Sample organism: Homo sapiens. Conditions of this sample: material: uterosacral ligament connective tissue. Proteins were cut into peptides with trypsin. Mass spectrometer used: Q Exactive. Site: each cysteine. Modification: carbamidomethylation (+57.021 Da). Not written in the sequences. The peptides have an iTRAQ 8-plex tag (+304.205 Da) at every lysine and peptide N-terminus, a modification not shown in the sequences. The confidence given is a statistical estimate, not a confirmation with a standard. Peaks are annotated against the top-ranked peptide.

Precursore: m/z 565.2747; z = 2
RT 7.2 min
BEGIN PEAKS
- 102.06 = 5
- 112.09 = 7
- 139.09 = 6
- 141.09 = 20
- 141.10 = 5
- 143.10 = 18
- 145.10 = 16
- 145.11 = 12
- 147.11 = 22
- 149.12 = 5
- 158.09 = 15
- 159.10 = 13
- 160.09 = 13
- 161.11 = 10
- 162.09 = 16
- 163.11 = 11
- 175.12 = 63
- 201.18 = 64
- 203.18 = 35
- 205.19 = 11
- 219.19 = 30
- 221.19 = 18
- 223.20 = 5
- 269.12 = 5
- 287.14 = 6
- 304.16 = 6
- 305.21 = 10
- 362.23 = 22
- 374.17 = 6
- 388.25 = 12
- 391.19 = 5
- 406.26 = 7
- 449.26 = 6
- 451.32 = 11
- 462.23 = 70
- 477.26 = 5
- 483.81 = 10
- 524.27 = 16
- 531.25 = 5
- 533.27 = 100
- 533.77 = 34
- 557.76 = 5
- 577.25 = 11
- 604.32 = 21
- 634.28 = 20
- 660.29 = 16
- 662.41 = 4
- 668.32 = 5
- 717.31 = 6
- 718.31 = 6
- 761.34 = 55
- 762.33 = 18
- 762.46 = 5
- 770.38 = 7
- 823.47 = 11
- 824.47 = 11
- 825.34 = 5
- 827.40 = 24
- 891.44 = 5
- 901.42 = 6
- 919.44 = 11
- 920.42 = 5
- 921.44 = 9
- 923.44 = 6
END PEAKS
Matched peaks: y1 +R = 175.12; y2 +E = 304.16; y3 +S = 391.19; y4 +A = 462.23; y5 +D = 577.25; b1 +T = 406.26; b3 +M(+15.99)D = 668.32; y1-NH3 = 158.09; y2-NH3 = 287.14; y3-NH3 = 374.17; y6-CH4SO = 660.29; b3-CH4SO = 604.32; precursor-CH4SO++ = 533.27; Imm-E = 102.06; Imm-R-NH3 = 112.09
Assignment: TM(+15.99)DASER (confidence 99%)
Formula: C37[13C]7H76N13[15N]O18S; Monoisotopic mass: 1128.5388 Da; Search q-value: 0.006